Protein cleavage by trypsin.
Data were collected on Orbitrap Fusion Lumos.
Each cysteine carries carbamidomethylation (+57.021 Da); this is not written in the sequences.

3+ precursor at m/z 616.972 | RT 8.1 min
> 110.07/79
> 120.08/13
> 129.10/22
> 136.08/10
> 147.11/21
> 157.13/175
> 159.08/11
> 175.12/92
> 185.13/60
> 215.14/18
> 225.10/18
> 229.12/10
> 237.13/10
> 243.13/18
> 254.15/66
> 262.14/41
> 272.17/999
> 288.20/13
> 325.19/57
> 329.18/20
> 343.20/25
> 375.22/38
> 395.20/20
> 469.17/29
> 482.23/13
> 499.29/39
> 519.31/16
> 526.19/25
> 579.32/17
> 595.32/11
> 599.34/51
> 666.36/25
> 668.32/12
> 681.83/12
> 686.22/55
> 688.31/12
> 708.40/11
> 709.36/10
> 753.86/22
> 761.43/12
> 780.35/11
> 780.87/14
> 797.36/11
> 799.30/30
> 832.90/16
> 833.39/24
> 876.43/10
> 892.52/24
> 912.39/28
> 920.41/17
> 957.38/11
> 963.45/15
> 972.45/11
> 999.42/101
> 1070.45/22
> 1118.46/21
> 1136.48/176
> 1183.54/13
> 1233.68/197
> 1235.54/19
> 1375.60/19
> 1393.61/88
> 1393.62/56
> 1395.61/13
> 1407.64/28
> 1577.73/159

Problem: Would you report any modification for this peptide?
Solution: No, none.

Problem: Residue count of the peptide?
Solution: Length: 17 residues.

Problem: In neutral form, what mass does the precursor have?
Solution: First m/z − 1.00728, then × 3: 1847.894 Da.

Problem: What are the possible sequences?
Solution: AISAVHSLLCGHDTDPR (0.99)

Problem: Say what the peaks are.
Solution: 175.12 [y1]; 272.17 [y2]; 797.36 [y7]; 957.38 [y8]; 1183.54 [y10]; 1407.64 [y12]; 753.86 [y13²⁺]; 832.90 [y15²⁺]; 185.13 [b2]; 343.20 [b4]; 579.32 [b6]; 666.36 [b7]; 892.52 [b9]; 1577.73 [b15]; 325.19 [b4-H2O]; 761.43 [b8-H2O]; 157.13 [a2]; 159.08 [SA internal]; 225.10 [HS internal]; 237.13 [VH internal]; 395.20 [SAVH internal]; 469.17 [HDTD internal]; 110.07 [imm(H)]

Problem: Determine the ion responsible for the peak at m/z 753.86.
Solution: The identity of the m/z 753.86 peak is y13²⁺: the last 13 residues (VHSLLCGHDTDPR), charge 2+.